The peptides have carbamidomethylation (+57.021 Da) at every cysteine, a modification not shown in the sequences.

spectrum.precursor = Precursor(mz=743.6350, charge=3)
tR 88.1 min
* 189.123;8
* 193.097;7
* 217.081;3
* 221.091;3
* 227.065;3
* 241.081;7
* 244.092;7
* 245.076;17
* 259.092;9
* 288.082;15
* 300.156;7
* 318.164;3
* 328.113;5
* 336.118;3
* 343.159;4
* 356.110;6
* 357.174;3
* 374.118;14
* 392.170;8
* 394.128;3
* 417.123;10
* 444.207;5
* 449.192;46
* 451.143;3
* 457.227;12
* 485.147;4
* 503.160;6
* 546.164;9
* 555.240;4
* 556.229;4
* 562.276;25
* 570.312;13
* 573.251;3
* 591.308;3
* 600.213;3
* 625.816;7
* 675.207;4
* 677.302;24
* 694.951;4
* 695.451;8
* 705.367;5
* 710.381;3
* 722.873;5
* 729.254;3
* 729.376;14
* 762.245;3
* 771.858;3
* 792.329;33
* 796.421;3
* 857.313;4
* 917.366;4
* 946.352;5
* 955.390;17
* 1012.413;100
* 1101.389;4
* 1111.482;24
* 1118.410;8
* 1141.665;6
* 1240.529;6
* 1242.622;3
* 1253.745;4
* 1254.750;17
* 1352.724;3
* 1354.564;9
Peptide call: (+43.01)-EDEEESLNEVGYDDIGGCR [0.99]
Modifications: carbamylation on the N-terminus
Chemical formula: C88H133N25O41S
Calculated mass: 2227.8812 Da
Precursor error: +0.9 ppm
Backbone bonds with an ion: 15 of 18
From protein: Transitional endoplasmic reticulum ATPase (VCP, P55072)
Location: 192-210
Protein's organism: Homo sapiens
Neutral mass: 2227.883 Da
Residues whose order the peaks leave open: E1-D2, G17-R19
Interpreted peaks: 392.170 y3; 449.192 y4; 562.276 y5; 677.302 y6; 792.329 y7; 955.390 y8; 1012.413 y9; 1111.482 y10; 1240.529 y11; 1354.564 y12; 288.082 b2; 417.123 b3; 546.164 b4; 675.207 b5; 762.245 b6; 1118.410 b9; 857.313 b7-H2O; 1101.389 b9-NH3; 193.097 int. GY-CO; 217.081 int. ES; 221.091 int. GY; 227.065 int. DE-H2O; 241.081 int. EE-H2O; 244.092 int. NE; 245.076 int. DE; 259.092 int. EE; 336.118 int. GYD; 343.159 int. NEV; 356.110 int. DEE-H2O; 357.174 int. LNE; 374.118 int. DEE; 444.207 int. ESLN; 451.143 int. GYDD; 503.160 int. DEEE

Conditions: Sampled organism(s): Homo sapiens. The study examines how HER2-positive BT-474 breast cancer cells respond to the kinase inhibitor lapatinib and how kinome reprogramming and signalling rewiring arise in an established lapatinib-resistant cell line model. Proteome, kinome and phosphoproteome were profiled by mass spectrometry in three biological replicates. Experimental condition: strain: BT-474; material: cultured breast cancer cells; extract: phosphopeptide enrichment; fraction: 1. Protein cleavage by trypsin. The technique used to fragment the peptides was HCD.